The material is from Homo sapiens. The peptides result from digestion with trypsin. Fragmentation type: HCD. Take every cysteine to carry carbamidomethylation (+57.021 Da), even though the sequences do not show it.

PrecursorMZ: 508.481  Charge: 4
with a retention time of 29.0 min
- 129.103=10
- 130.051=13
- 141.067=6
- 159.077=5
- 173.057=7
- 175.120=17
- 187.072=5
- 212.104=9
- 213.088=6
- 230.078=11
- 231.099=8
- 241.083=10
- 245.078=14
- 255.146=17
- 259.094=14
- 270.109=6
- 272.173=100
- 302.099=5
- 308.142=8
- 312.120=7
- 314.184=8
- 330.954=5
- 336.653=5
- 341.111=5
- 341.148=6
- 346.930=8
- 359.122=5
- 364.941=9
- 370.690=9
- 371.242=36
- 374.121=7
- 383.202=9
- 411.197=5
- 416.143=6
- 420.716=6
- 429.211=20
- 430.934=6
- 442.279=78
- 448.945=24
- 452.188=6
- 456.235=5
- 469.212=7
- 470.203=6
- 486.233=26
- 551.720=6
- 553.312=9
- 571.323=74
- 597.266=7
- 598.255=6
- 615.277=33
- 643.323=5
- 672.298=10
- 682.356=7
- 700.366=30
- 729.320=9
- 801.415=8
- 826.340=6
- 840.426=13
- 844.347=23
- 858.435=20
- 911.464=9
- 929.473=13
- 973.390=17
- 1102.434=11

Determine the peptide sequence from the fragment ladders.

The precursor ion (m/z 508.481, charge 4+) has a neutral mass of 2029.895 Da.

From a start of water plus a proton (19.018), the y ions read from the C-terminal end:
y1 175.120: +156.102 = R
y2 272.173: +97.053 = P
y3 371.242: +99.069 = V
y4 442.279: +71.037 = A
y5 571.323: +129.044 = E
y6 700.366: +129.043 = E
y7 801.415: +101.049 = T
y8 858.435: +57.020 = G
y9 929.473: +71.038 = A
From the end of the y ladder to the whole peptide (MH+): 1101.43 = an unresolved gap

b ions read from the N-terminal end; the starting point is a proton (1.007):
b ion 314.184: +313.177 = an unresolved gap
b ion 429.211: +115.027 = D
b ion 486.233: +57.022 = G
b ion 615.277: +129.044 = E
b ion 672.298: +57.021 = G
b ion 729.320: +57.022 = G
b ion 844.347: +115.027 = D
b ion 973.390: +129.043 = E
b ion 1102.434: +129.044 = E

The steps fix [gap 313.177]DGEGGDEEAGTEEAVPR, where a mass stands for residues that they leave open.

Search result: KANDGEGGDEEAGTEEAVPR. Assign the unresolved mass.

The gap of 313.177 is KAN, calculated 313.175.
Peptide mass: 2029.882 Da (calculated).

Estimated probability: 99%
Fragment matches: GT-H2O internal at 141.067; GT internal at 159.077; DG internal at 173.057; y1+ at 175.120; GE internal at 187.072; TE-H2O internal at 213.088; ND internal at 230.078; TE internal at 231.099; EE-H2O internal at 241.083; DE internal at 245.078; y2-NH3+ at 255.146; EE internal at 259.094; y2+ at 272.173; DGE internal at 302.099; b6++ at 308.142; b3+ at 314.184; b7++ at 336.653; DGEG internal at 359.122; y3+ at 371.242; DEE internal at 374.121; b4-H2O+ at 411.197; NDGE internal at 416.143; y8-H2O++ at 420.716; b4+ at 429.211; y4+ at 442.279; y9-H2O++ at 456.235; b5+ at 486.233; b11++ at 551.720; y5-H2O+ at 553.312; y5+ at 571.323; b6-H2O+ at 597.266; b6-NH3+ at 598.255; b6+ at 615.277; b7+ at 672.298; y6-H2O+ at 682.356; y6+ at 700.366; b8+ at 729.320; y7+ at 801.415; b9-H2O+ at 826.340; y8-H2O+ at 840.426; b9+ at 844.347; y8+ at 858.435; y9-H2O+ at 911.464; y9+ at 929.473; b10+ at 973.390; b11+ at 1102.434